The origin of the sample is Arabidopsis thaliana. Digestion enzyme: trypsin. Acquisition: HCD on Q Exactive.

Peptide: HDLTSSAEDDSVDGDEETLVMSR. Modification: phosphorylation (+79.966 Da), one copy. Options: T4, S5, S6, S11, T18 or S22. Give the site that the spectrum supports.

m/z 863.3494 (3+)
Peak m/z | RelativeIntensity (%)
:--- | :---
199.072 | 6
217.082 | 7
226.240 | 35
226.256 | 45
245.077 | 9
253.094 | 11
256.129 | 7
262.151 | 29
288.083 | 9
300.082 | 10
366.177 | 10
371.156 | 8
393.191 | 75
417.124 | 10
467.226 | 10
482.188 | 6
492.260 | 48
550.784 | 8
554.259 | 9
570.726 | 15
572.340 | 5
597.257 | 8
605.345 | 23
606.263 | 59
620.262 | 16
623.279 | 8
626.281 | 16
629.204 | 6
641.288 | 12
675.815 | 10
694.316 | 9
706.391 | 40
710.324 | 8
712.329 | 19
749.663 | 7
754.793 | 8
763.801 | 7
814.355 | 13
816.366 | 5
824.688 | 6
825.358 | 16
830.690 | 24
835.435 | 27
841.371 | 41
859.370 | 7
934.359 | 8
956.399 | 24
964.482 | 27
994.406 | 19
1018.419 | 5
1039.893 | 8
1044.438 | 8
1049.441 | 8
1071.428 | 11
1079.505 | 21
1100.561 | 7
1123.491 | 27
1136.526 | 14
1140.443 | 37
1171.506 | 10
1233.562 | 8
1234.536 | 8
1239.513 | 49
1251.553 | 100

The modification is located at S11, i.e. HDLTSSAEDDS[+79.9663]VDGDEETLVMSR. Localization to S11 is in line with b7 at 712.329, b8 at 841.371 and b9 at 956.399; localization to S6 is not. The fragment evidence, b7 at 712.329, b8 at 841.371 and b9 at 956.399, agrees with S11 but not with S5. The ions b7 at 712.329, b8 at 841.371 and b9 at 956.399 fit S11 and not T4.

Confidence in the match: 99%
Annotation: [(262.151, "y2"), (393.191, "y3"), (492.260, "y4"), (605.345, "y5"), (706.391, "y6"), (835.435, "y7"), (964.482, "y8"), (1079.505, "y9"), (1136.526, "y10"), (1251.553, "y11"), (626.281, "y11^2"), (675.815, "y12^2"), (253.094, "b2"), (366.177, "b3"), (467.226, "b4"), (554.259, "b5"), (641.288, "b6"), (712.329, "b7"), (841.371, "b8"), (956.399, "b9"), (1071.428, "b10"), (1234.536, "y11-NH3"), (710.324, "y13-H3PO4^2"), (825.358, "y15-H3PO4^2"), (623.279, "b6-H2O"), (694.316, "b7-H2O"), (1140.443, "b11-H3PO4"), (570.726, "b11-H3PO4^2"), (1239.513, "b12-H3PO4"), (620.262, "b12-H3PO4^2"), (763.801, "b15-H3PO4^2"), (1039.893, "b19-H2O^2"), (1049.441, "b20-H3PO4^2"), (830.690, "prec-H3PO4^3"), (217.082, "internal ED-CO"), (245.077, "internal ED"), (288.083, "internal DGD"), (417.124, "internal DGDE")]